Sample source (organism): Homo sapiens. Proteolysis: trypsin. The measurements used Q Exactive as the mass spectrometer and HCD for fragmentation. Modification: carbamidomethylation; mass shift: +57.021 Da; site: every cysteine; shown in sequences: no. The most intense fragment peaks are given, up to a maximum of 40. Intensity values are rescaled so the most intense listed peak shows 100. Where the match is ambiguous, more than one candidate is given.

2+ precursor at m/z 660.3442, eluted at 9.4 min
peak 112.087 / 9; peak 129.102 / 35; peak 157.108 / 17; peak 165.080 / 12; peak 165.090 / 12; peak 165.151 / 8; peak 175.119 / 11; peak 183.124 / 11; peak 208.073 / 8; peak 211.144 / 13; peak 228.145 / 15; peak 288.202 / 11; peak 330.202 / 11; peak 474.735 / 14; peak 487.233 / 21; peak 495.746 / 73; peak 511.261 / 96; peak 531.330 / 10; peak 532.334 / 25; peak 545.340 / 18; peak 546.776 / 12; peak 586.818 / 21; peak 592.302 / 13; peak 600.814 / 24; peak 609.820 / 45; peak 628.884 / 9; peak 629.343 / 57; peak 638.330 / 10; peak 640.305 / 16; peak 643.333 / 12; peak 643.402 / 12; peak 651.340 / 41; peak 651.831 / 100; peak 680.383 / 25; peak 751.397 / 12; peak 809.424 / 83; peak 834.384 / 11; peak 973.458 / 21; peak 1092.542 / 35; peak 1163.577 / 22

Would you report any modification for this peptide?
Nope.

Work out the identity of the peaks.
y3 at 330.202 | y6 at 680.383 | y7 at 809.424 | y10 at 1092.542 | y10^2+ at 546.776 | y11 at 1163.577 | b2 at 228.145 | b5 at 511.261 | b6 at 640.305 | b8 at 834.384 | b9^2+ at 495.746 | b11^2+ at 600.814 | b9-NH3 at 973.458 | b9-NH3^2+ at 487.233 | b11-NH3^2+ at 592.302 | prec-H2O^2+ at 651.340 | prec-NH3^2+ at 651.831 | internal-PL at 211.144 | immonium R-NH3 at 112.087

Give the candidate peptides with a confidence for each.
1) RAPADEGHRPLT (prob. 99%)

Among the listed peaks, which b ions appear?
b2, b5, b6, b8, b9 and b11.

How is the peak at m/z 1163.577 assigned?
The peak at m/z 1163.577 is the ion y11, which here means the last 11 residues (APADEGHRPLT), charge 1+.

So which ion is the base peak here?
The signal at m/z 651.831 is annotated prec-NH3^2+: the whole peptide after loss of ammonia.